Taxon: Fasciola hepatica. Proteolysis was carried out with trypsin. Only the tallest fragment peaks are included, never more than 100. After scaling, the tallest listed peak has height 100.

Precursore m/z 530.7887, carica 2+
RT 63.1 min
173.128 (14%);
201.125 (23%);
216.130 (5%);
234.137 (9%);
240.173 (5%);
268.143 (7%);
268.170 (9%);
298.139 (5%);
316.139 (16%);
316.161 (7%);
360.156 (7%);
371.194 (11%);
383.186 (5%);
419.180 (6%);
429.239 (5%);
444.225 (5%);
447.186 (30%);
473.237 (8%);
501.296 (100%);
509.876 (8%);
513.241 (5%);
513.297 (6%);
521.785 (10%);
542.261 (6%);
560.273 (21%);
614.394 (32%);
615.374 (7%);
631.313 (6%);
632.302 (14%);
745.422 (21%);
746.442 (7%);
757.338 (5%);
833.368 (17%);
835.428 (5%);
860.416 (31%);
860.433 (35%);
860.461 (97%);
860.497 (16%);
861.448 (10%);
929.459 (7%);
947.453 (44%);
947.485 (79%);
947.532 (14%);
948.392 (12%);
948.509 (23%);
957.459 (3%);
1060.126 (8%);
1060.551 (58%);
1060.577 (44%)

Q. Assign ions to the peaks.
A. [(173.128, "a2"), (201.125, "b2"), (298.139, "b3-H2O"), (360.156, "int(DML)"), (447.186, "b4"), (501.296, "y5"), (521.785, "precursor-H2O^2"), (542.261, "b5-H2O"), (560.273, "b5"), (614.394, "y6"), (745.422, "y7"), (860.461, "y8"), (929.459, "y9-H2O"), (947.485, "y9")]

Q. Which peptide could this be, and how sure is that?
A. ISDMLPAVSK
Estimated probability: 99%
Alternative assignments: none in contention

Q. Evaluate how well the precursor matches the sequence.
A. m/z (calc) = 530.7890; error = -0.6 ppm.

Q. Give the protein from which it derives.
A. BAR domain protein (D915_009546, A0A4E0QW47), residues 84 to 93.